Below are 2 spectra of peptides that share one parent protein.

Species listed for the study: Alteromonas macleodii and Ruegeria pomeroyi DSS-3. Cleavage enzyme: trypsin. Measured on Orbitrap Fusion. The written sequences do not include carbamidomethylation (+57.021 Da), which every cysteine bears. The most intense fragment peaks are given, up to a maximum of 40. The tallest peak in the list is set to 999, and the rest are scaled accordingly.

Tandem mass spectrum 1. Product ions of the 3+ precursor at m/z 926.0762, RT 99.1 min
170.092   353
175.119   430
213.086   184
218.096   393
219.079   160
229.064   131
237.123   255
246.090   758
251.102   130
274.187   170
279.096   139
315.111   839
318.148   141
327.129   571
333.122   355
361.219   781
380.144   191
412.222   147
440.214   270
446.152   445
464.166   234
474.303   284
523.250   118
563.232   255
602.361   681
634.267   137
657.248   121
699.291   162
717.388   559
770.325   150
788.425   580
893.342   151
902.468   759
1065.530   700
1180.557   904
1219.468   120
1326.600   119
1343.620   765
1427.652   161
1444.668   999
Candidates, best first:
* NMSMVASGDPDNITYDYNADQISVR, high
Assignments: 175.119 -> y1; 213.086 -> internal-DP; 218.096 -> a2; 219.079 -> internal-MS; 229.064 -> b2-17; 246.090 -> b2; 251.102 -> internal-YD-28; 274.187 -> y2; 279.096 -> internal-YD; 315.111 -> b3-18; 318.148 -> internal-SMV; 327.129 -> internal-PDN; 333.122 -> b3; 361.219 -> y3; 380.144 -> internal-TYD; 440.214 -> internal-PDNI; 446.152 -> b4-18; 464.166 -> b4; 474.303 -> y4; 563.232 -> b5; 602.361 -> y5; 634.267 -> b6; 717.388 -> y6; 788.425 -> y7; 893.342 -> b9; 902.468 -> y8; 1065.530 -> y9; 1180.557 -> y10; 1219.468 -> b12; 1326.600 -> y11-17; 1343.620 -> y11; 1427.652 -> y12-17; 1444.668 -> y12

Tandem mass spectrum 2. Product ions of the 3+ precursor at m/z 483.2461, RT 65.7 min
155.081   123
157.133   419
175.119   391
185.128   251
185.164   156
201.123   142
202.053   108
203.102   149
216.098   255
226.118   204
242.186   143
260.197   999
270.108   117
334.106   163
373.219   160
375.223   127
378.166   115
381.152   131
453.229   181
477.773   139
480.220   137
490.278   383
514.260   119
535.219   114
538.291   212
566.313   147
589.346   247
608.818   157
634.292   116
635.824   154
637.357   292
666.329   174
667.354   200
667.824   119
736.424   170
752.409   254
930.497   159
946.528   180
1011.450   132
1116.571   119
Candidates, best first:
* IAM[Oxidation]DAGHVVYDLK, high
Assignments: 157.133 -> a2; 185.128 -> b2; 242.186 -> y2-18; 260.197 -> y2; 334.106 -> internal-AM[Oxidation]D; 375.223 -> y3; 378.166 -> internal-VYD; 381.152 -> internal-DAGH; 538.291 -> y4; 635.824 -> y12-64^2; 637.357 -> y5; 667.824 -> y12^2; 736.424 -> y6; 930.497 -> y8; 1116.571 -> y10

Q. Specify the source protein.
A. DUF2125 domain-containing protein (SPO3441, Q5LMX1, Ruegeria pomeroyi).

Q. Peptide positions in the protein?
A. NMSMVASGDPDNITYDYNADQISVR (124-148), IAMDAGHVVYDLK (282-294).

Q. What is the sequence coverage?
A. Of 508 residues, they cover 38 (7%).